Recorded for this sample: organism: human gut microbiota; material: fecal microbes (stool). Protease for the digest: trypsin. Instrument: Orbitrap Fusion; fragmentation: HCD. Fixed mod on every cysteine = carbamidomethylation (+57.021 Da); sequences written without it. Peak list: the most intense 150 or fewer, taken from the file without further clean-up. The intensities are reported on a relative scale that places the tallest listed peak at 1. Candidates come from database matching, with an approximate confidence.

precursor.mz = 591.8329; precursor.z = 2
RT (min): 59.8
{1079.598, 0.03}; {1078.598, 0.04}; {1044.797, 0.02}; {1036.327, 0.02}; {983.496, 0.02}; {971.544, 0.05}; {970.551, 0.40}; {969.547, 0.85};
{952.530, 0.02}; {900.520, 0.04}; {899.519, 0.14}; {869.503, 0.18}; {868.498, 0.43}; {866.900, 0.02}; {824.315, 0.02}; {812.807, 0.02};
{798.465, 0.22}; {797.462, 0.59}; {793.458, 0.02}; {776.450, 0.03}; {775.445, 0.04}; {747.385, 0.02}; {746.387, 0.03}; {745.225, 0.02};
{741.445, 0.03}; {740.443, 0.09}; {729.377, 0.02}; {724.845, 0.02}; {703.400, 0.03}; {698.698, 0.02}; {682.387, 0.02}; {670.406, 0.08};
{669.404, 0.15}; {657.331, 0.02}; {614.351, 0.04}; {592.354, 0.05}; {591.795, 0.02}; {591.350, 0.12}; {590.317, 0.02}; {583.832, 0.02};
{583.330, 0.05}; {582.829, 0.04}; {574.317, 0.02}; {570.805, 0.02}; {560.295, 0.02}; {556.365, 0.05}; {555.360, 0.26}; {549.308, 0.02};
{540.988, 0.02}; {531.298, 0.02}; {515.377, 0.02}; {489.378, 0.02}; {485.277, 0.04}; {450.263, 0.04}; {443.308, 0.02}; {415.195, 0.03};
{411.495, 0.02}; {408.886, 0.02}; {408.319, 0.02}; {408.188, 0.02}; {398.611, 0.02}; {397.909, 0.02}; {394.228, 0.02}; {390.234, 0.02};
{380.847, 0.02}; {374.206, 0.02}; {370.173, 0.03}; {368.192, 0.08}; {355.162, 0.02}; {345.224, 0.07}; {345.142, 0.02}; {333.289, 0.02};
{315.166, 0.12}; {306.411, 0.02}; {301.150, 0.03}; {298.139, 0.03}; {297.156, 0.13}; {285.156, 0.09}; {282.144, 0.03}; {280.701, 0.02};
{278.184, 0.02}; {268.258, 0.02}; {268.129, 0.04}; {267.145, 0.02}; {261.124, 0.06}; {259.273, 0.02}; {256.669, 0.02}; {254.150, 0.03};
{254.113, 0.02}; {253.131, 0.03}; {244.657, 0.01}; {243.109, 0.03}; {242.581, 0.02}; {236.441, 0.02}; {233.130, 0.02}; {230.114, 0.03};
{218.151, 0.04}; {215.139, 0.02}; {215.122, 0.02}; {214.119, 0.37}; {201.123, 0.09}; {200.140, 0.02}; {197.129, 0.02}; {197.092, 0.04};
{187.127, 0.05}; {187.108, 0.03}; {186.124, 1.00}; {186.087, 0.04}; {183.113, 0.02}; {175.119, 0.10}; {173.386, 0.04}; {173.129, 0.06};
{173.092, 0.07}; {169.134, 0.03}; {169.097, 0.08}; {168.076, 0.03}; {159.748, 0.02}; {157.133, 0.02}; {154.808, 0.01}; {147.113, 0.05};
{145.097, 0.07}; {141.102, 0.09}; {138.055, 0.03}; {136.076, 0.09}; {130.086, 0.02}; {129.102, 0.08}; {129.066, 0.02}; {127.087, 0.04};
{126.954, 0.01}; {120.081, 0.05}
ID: NVTAGANPIGIR
Confidence in the match: 99%
Molecular formula: C50H87N17O16; Monoisotopic mass: 1181.6517 Da; Mass error: -0.4 ppm; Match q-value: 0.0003; Measured neutral mass: 1181.651 Da
Annotated peaks: 129.066 -> internal-AG; 145.097 -> internal-TA-CO; 173.092 -> internal-TA; 173.129 -> internal-VT-CO; 175.119 -> y1; 183.113 -> internal-VT-H2O; 186.087 -> internal-AN; 186.124 -> a2; 187.127 -> a2 isotope; 197.092 -> b2-NH3; 201.123 -> internal-VT; 214.119 -> b2; 215.122 -> b2 isotope; 230.114 -> internal-TAG; 243.109 -> internal-GAN; 297.156 -> b3-H2O; 298.139 -> b3-NH3; 301.150 -> internal-TAGA; 315.166 -> b3; 345.224 -> y3; 368.192 -> b4-H2O; 485.277 -> y10(2+); 555.360 -> y5; 556.365 -> y5 isotope; 582.829 -> precursor-H2O(2+); 583.330 -> precursor-H2O(2+) isotope; 583.832 -> precursor-H2O(2+) 2nd isotope; 669.404 -> y6; 670.406 -> y6 isotope; 740.443 -> y7; 741.445 -> y7 isotope; 797.462 -> y8; 798.465 -> y8 isotope; 868.498 -> y9; 869.503 -> y9 isotope; 969.547 -> y10; 970.551 -> y10 isotope